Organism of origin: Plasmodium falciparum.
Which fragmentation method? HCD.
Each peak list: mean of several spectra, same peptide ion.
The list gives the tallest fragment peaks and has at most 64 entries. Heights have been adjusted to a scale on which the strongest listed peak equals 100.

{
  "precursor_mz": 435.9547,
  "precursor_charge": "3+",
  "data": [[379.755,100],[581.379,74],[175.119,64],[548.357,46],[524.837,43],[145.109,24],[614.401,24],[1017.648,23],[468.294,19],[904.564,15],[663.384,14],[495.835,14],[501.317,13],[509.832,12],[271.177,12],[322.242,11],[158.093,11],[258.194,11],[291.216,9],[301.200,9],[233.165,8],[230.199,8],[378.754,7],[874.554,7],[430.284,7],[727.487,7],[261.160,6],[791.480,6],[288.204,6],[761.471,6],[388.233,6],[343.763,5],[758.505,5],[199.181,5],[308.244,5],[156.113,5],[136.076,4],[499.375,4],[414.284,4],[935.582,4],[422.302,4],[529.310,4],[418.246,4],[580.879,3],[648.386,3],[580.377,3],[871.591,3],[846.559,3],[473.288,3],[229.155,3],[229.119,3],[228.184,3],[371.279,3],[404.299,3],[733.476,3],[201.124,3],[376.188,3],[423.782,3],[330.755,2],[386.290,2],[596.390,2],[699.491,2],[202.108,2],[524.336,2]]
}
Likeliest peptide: [iTRAQ4plex]-LLK[iTRAQ4plex]DLFIR
Estimated probability: 99%
Modified residues: an iTRAQ 4-plex tag on the N-terminus and an iTRAQ 4-plex tag on K3; Explained intensity: 65%; Cleavages seen: 7 of 7; Source protein: Casein kinase I (CK1, Q8IHZ9); Location: 272-279
Fragment matches: {"175.119": "y1 +R", "288.204": "y2 +I", "548.357": "y4 +LF", "663.384": "y5 +D", "935.582": "y6 +K[iTRAQ4plex]", "468.294": "y6(2+)", "524.837": "y7(2+) +L", "258.194": "b1 +[iTRAQ4plex]-L", "371.279": "b2 +L", "322.242": "b3(2+) +K[iTRAQ4plex]", "758.505": "b4 +D", "379.755": "b4(2+)", "871.591": "b5 +L", "509.832": "b6(2+) +F", "158.093": "y1-NH3", "271.177": "y2-NH3", "418.246": "y3-NH3", "501.317": "b6-NH3(2+)", "230.199": "a1", "430.284": "prec-NH3(3+)", "201.124": "internal DL-CO", "229.119": "internal DL", "233.165": "internal LF-CO", "261.160": "internal LF", "376.188": "internal DLF", "386.290": "internal LK[iTRAQ4plex]", "388.233": "internal K[iTRAQ4plex]D", "614.401": "internal LK[iTRAQ4plex]DL", "648.386": "internal K[iTRAQ4plex]DLF", "145.109": "cleaved tag"}